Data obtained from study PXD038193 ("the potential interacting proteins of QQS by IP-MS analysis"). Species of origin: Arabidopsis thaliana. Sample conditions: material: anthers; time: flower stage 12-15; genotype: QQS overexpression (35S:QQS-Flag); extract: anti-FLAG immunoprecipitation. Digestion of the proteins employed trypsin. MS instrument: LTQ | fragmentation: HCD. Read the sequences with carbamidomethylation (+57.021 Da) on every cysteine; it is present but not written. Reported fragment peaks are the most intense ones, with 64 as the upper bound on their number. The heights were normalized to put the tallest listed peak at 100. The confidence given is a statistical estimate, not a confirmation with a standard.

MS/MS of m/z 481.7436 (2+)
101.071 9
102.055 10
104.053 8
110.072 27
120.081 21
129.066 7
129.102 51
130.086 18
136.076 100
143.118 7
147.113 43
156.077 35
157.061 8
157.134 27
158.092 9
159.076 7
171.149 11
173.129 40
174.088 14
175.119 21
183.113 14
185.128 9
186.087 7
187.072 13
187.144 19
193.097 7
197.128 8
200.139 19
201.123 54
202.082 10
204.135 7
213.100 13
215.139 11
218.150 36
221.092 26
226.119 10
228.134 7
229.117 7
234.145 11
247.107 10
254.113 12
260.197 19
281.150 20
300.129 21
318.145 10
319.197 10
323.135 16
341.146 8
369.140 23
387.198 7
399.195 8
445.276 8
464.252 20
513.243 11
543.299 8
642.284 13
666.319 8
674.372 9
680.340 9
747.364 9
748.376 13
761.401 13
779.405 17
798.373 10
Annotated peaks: [(147.113, "y_1"), (260.197, "y_2"), (674.372, "y_6"), (761.401, "y_7"), (202.082, "b_2"), (129.102, "y_1-H2O"), (130.086, "y_1-NH3"), (174.088, "a_2"), (102.055, "E immonium")]
Possible peptides:
#1 NSSGELDIK 0.90
Molecular formula: C39H67N11O17
Theoretical neutral mass: 961.4716 Da
Precursor mass error: +1.0 ppm
Bond coverage: 4 of 8
Observed mass: 961.473 Da